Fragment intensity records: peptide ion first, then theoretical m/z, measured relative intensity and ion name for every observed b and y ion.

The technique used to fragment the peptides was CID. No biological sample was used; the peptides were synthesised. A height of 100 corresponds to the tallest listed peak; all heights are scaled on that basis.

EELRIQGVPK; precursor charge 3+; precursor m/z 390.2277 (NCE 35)
147.113 = 2% <y1+>; 200.631 = 2% <y4++>; 244.166 = 18% <y2+>; 264.642 = 4% <b4++>; 321.184 = 17% <b5++>; 343.234 = 4% <y3+>; 372.177 = 10% <b3+>; 385.214 = 2% <b6++>;
399.253 = 100% <y7++>; 400.255 = 97% <y4+>; 455.795 = 19% <y8++>; 463.259 = 4% <b8++>; 511.785 = 18% <b9++>; 528.278 = 21% <b4+>; 641.362 = 19% <b5+>

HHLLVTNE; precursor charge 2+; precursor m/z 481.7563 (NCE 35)
148.060 = 4% <y1+>; 262.103 = 27% <y2+>; 275.125 = 8% <b2+>; 300.684 = 4% <b5++>; 351.208 = 4% <b6++>; 363.151 = 57% <y3+>; 388.209 = 6% <b3+>; 408.230 = 49% <b7++>;
462.219 = 22% <y4+>; 501.293 = 31% <b4+>; 575.304 = 4% <y5+>; 600.362 = 100% <b5+>; 688.388 = 4% <y6+>; 701.409 = 31% <b6+>; 815.452 = 16% <b7+>

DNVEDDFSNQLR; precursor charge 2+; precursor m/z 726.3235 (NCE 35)
230.077 = 19% <b2+>; 288.203 = 20% <y2+>; 329.146 = 25% <b3+>; 416.262 = 18% <y3+>; 440.220 = 2% <y7++>; 458.188 = 23% <b4+>; 497.733 = 1% <y8++>; 530.305 = 42% <y4+>;
562.254 = 4% <y9++>; 573.215 = 13% <b5+>; 611.789 = 35% <y10++>; 617.337 = 85% <y5+>; 668.810 = 7% <y11++>; 688.242 = 19% <b6+>; 764.405 = 43% <y6+>; 835.310 = 28% <b7+>;
879.432 = 45% <y7+>; 922.342 = 17% <b8+>; 994.459 = 99% <y8+>; 1036.385 = 10% <b9+>; 1123.501 = 100% <y9+>; 1164.444 = 20% <b10+>; 1222.570 = 16% <y10+>; 1277.528 = 23% <b11+>

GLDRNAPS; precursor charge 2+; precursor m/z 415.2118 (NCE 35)
171.113 = 5% <b2+>; 203.103 = 73% <y2+>; 274.140 = 3% <y3+>; 286.140 = 1% <b3+>; 314.164 = 2% <b6++>; 362.690 = 46% <b7++>; 386.701 = 6% <y7++>; 388.183 = 2% <y4+>;
442.241 = 1% <b4+>; 544.284 = 3% <y5+>; 556.284 = 4% <b5+>; 627.321 = 100% <b6+>; 659.311 = 17% <y6+>

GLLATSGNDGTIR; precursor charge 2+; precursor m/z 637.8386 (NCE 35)
284.197 = 25% <b3+>; 288.203 = 6% <y2+>; 355.234 = 23% <b4+>; 389.251 = 4% <y3+>; 410.201 = 4% <y8++>; 446.272 = 12% <y4+>; 456.282 = 27% <b5+>; 460.725 = 6% <y9++>;
496.244 = 10% <y10++>; 543.314 = 46% <b6+>; 552.786 = 54% <y11++>; 561.299 = 10% <y5+>; 600.335 = 6% <b7+>; 675.342 = 17% <y6+>; 714.378 = 4% <b8+>; 732.363 = 79% <y7+>;
819.396 = 90% <y8+>; 829.405 = 8% <b9+>; 886.427 = 4% <b10+>; 920.443 = 100% <y9+>; 987.474 = 4% <b11+>; 991.480 = 50% <y10+>; 1100.558 = 8% <b12+>; 1104.564 = 4% <y11+>

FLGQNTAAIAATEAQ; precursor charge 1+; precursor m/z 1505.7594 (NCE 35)
590.278 = 2% <y6+>; 661.330 = 2% <b6+>; 703.362 = 9% <y7+>; 732.367 = 8% <b7+>; 774.399 = 10% <y8+>; 803.405 = 9% <b8+>; 845.436 = 6% <y9+>; 916.489 = 46% <b9+>;
946.484 = 4% <y10+>; 987.526 = 32% <b10+>; 1058.563 = 41% <b11+>; 1060.527 = 6% <y11+>; 1159.611 = 25% <b12+>; 1188.585 = 3% <y12+>; 1245.607 = 18% <y13+>; 1288.653 = 61% <b13+>;
1358.691 = 4% <y14+>; 1359.690 = 100% <b14+>